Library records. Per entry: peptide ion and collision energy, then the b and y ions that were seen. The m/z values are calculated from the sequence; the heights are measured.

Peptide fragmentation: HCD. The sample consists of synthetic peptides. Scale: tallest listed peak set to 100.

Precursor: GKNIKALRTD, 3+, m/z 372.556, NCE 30
186.124 25 b2
235.092 3 y2
252.642 2 y4++
300.167 20 b3
306.695 3 b6++
352.208 12 y6++
391.194 15 y3
408.751 4 y7++
413.251 9 b4
465.772 23 y8++
504.278 40 y4
575.315 100 y5
703.410 30 y6

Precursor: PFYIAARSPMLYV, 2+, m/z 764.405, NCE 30
118.086 5 y1
245.128 100 b2
281.150 64 y2
408.192 77 b3
453.745 12 b8++
502.272 15 b9++
521.276 17 b4
567.792 61 b10++
592.313 12 b5
622.327 5 y5
624.334 20 b11++
705.866 6 b12++
819.451 17 b7
865.460 10 y7
906.483 16 b8
936.497 38 y8
1003.536 19 b9
1007.534 73 y9
1120.618 48 y10
1134.576 66 b10
1247.661 74 b11
1283.682 72 y11
1430.750 16 y12

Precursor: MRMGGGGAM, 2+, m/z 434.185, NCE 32
150.058 100 y1
221.095 12 y2
288.149 6 b2
324.141 1 b7++
476.211 1 b4
533.232 3 b5
590.254 7 b6
647.275 70 b7
718.312 37 b8
736.323 4 y8

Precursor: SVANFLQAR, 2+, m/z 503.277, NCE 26
175.119 3 y1
187.108 48 b2
246.156 7 y2
258.145 11 b3
317.687 2 y5++
372.188 4 b4
374.215 20 y3
374.709 3 y6++
410.227 6 y7++
459.761 2 y8++
487.299 37 y4
519.256 4 b5
634.367 28 y5
748.410 34 y6
819.447 100 y7
831.436 1 b8

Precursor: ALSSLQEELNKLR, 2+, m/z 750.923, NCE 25
175.119 14 y1
185.128 16 b2
272.160 8 b3
288.203 11 y2
359.193 10 b4
416.298 7 y3
472.277 8 b5
515.288 7 y8++
530.341 13 y4
571.830 11 y9++
600.335 6 b6
615.346 31 y10++
643.425 13 y5
658.862 100 y11++
715.404 13 y12++
729.378 5 b7
772.468 24 y6
858.420 5 b8
901.510 36 y7
971.504 3 b9
1029.569 51 y8
1085.547 2 b10
1142.653 11 y9
1213.642 2 b11
1229.685 9 y10
1316.717 16 y11
1326.726 7 b12

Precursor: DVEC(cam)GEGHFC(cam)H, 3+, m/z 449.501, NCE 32
156.077 100 y1
215.103 23 b2
300.621 7 y4++
316.107 24 y2
329.132 14 y5++
344.145 2 b3
393.653 4 y6++
422.164 28 y7++
463.176 25 y3
502.179 31 y8++
566.700 8 y9++
600.235 10 y4
657.256 21 y5
786.299 4 y6
843.320 23 y7

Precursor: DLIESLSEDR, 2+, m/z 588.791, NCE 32
175.119 18 y1
229.118 74 b2
290.146 12 y2
342.202 18 b3
419.188 5 y3
471.245 3 b4
474.735 1 y8++
506.221 32 y4
619.305 18 y5
706.337 77 y6
835.379 100 y7
948.463 35 y8

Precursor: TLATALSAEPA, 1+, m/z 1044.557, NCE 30
187.108 69 y2
215.139 35 b2
286.176 63 b3
387.224 47 b4
458.261 100 b5
571.345 65 b6
587.304 14 y6
658.377 37 b7
729.414 27 b8
858.457 20 b9

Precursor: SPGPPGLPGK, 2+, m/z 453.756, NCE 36
147.113 12 y1
185.092 19 b2
204.134 15 y2
242.114 10 b3
284.676 6 y6++
301.187 100 y3
333.203 27 y7++
339.166 2 b4
410.240 8 y9++
414.271 4 y4
471.293 6 y5
493.241 2 b6
568.345 45 y6
606.325 3 b7
665.398 23 y7
722.420 24 y8

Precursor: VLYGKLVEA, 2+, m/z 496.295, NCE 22
213.160 75 b2
219.098 6 y2
376.223 4 b3
390.219 10 y7++
446.761 7 y8++
451.771 8 b8++
559.345 1 y5
561.340 9 b5
616.366 16 y6
674.424 3 b6
773.492 10 b7
779.430 100 y7
892.514 8 y8
902.535 5 b8

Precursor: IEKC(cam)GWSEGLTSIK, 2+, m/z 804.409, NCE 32
147.113 27 y1
243.134 19 b2
260.197 17 y2
347.229 21 y3
371.229 7 b3
448.277 33 y4
531.260 38 b4
561.361 7 y5
588.281 5 b5
618.382 34 y6
683.345 88 y12++
731.356 2 b13++
747.425 18 y7
747.867 19 y13++
774.360 9 b6
834.457 62 y8
861.392 5 b7
990.435 3 b8
1020.536 20 y9
1047.456 5 b9
1077.557 88 y10
1160.541 3 b10
1237.588 100 y11
1261.588 3 b11
1348.620 5 b12
1365.683 23 y12
1494.726 2 y13